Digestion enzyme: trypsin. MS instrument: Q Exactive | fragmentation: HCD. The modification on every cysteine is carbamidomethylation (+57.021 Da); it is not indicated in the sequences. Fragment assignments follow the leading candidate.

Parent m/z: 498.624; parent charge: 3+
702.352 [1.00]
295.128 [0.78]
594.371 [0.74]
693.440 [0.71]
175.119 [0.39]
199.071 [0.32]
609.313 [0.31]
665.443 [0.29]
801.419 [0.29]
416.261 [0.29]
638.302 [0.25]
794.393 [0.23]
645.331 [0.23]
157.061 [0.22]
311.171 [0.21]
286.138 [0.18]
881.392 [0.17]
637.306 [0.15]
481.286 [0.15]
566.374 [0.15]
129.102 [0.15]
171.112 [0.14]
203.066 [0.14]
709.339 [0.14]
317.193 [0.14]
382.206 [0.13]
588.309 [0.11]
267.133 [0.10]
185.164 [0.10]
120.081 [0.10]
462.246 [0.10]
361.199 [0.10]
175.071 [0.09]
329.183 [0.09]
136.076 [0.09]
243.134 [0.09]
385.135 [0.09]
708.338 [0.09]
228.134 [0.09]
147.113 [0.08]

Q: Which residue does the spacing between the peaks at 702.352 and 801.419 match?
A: Measured gap 99.067 versus residue mass 99.068: a match to valine (V).

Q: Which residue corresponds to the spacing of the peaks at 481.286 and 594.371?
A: Between the peaks lies a gap of 113.085, matching leucine or isoleucine (L/I), for which the residue mass is 113.084.

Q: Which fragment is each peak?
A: [(171.112, "internal VA"), (175.119, "y1+"), (286.138, "internal DVA"), (317.193, "y3+"), (416.261, "y4+"), (481.286, "b4+"), (566.374, "a5+"), (588.309, "y6+"), (594.371, "b5+"), (645.331, "y7+"), (665.443, "a6+"), (693.440, "b6+"), (702.352, "y8+"), (801.419, "y9+")]

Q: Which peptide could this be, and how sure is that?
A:
#1 QRPVLVVGGGDVAAR, probability 99%

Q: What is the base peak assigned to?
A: The peak at m/z 702.352 belongs to y8+, i.e. the last 8 residues (GGGDVAAR), charge 1+.

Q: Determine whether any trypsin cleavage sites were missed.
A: None present.

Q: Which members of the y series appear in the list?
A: y1, y3, y4, y6, y7, y8 and y9.

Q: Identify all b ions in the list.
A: b4, b5 and b6.